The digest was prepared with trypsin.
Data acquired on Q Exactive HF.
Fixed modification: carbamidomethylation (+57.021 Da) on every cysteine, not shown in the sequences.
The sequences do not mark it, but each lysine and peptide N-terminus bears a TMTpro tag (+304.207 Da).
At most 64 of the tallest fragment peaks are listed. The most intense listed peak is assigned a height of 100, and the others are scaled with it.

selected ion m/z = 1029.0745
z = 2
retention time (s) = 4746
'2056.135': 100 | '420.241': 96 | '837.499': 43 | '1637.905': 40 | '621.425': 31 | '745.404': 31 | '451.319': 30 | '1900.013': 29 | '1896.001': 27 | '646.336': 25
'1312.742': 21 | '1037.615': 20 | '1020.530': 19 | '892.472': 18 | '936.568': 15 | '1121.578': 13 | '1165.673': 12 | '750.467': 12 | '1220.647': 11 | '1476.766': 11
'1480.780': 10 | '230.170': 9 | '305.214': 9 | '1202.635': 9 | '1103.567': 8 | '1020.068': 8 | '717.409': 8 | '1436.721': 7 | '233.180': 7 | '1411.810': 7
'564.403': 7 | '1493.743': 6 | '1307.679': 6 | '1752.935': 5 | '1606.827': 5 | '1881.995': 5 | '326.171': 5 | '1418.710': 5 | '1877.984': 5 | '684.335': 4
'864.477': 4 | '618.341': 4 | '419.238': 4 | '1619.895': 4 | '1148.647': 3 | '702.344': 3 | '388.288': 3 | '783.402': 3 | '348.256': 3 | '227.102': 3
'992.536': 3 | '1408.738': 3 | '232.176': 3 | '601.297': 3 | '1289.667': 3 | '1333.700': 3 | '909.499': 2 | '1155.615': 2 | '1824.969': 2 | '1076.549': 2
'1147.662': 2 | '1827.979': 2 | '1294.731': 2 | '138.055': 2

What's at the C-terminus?
Lysine, symbol K.

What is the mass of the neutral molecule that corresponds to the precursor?
By the relation M = (m/z − 1.00728) × 2, M is 2056.134 Da.

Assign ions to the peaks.
451.319 y1 +K; 564.403 y2 +L; 621.425 y3 +G; 750.467 y4 +E; 837.499 y5 +S; 936.568 y6 +V; 1037.615 y7 +T; 1165.673 y8 +Q; 1312.742 y9 +F; 1411.810 y10 +V; 1637.905 y12 +PE; 420.241 b1 +D; 646.336 b3 +PE; 745.404 b4 +V; 892.472 b5 +F; 1020.530 b6 +Q; 1121.578 b7 +T; 1220.647 b8 +V; 1307.679 b9 +S; 1436.721 b10 +E; 1493.743 b11 +G; 1606.827 b12 +L; 1147.662 y8-18; 1148.647 y8-17; 1294.731 y9-18; 1619.895 y12-18; 1103.567 b7-18; 1202.635 b8-18; 1289.667 b9-18; 1418.710 b10-18; 618.341 a3; 717.409 a4; 864.477 a5; 992.536 a6; 1020.068 precursor-18(2+); 227.102 PE internal; 326.171 PEV internal; 601.297 PEVFQ internal; 702.344 PEVFQT internal; 305.214 cleaved tag

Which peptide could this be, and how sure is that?
1) DPEVFQTVSEGLK (confidence 0.99)

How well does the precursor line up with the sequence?
Expected m/z 1029.0742; deviation +0.3 ppm.